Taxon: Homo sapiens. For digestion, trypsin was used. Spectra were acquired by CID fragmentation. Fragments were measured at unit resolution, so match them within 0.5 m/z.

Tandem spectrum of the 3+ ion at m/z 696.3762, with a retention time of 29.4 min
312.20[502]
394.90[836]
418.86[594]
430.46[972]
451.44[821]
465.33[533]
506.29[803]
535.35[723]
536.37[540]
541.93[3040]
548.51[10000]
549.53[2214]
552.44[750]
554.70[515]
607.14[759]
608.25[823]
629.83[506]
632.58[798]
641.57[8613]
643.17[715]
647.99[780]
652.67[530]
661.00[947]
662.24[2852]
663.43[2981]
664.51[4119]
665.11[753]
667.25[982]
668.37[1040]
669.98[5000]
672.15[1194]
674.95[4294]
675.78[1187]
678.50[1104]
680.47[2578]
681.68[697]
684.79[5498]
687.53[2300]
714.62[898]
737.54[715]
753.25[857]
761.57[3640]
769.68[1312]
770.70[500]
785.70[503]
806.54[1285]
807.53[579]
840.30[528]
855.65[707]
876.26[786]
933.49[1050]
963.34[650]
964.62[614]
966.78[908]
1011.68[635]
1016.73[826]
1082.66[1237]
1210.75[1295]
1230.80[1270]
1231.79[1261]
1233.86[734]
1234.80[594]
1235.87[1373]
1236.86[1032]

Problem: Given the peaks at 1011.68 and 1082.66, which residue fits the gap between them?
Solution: A difference of 70.98 is observed; it matches alanine (A), residue mass 71.04.

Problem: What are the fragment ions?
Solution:
451.44	y1 +K[TMTpro]
548.51	y2 +P
806.54	y5 +GSN
535.35	b2 +[TMTpro]-TE
1011.68	b6
1082.66	b7 +A
541.93	b7^2
1210.75	b8 +Q
641.57	b9^2 +A
669.98	b10^2 +G
632.58	b9-H2O^2
661.00	b10-H2O^2
761.57	b12-H2O^2
549.53	y2+i
807.53	y5+i

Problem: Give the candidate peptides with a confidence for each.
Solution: [TMTpro]-TESFQNAQAGSNPK[TMTpro]
Match confidence: secure

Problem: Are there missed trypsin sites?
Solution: No missed sites.

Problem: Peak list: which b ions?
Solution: b2, b6, b7, b8, b9 and b10.

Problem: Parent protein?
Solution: A-kinase anchor protein 1, mitochondrial (AKAP1, Q92667), residues 590 to 603.

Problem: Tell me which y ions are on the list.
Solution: y1, y2 and y5.